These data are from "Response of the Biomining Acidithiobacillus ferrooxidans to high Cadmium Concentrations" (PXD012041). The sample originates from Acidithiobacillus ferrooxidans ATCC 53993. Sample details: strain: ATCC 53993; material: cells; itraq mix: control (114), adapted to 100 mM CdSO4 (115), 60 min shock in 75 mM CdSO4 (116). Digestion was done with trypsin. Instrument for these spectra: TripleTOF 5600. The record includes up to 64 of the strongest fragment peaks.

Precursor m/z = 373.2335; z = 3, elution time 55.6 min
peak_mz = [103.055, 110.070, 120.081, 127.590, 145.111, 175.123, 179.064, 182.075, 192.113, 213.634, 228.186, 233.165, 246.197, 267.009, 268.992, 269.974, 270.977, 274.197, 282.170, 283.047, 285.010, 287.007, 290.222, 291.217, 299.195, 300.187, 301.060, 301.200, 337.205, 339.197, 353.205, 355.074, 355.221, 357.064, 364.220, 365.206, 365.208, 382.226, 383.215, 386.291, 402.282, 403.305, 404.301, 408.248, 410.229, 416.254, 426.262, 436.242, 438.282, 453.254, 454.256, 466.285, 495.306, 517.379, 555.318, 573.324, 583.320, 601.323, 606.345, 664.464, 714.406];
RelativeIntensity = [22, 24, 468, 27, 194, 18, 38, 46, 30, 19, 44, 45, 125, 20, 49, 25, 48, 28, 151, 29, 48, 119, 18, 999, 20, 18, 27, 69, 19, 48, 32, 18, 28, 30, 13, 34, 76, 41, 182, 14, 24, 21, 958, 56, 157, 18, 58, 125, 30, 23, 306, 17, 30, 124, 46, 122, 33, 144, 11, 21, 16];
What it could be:
* [iTRAQ4plex]-HTAFILK[iTRAQ4plex]	99%
Formula: C48[13C]6H88N12[15N]2O11
Mass error: -10.0 ppm
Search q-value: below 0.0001
Source protein: Phosphoketolase (DN052_07850, A0A2W1K3I8)
Location: 298-304
Observed mass: 1116.679 Da
Labelled peaks:
y1	291.217
y2	404.301
immonium F	120.081
b3	454.256
whole tag	145.111
b2	383.215
b1	282.170
b4	601.323
b3-H2O	436.242
y3	517.379
a3	426.262
b2-H2O	365.206
b4-H2O	583.320
b2(2+)	192.113
a2	355.221
immonium H	110.070
y4	664.464
b5	714.406
y2-H2O	386.291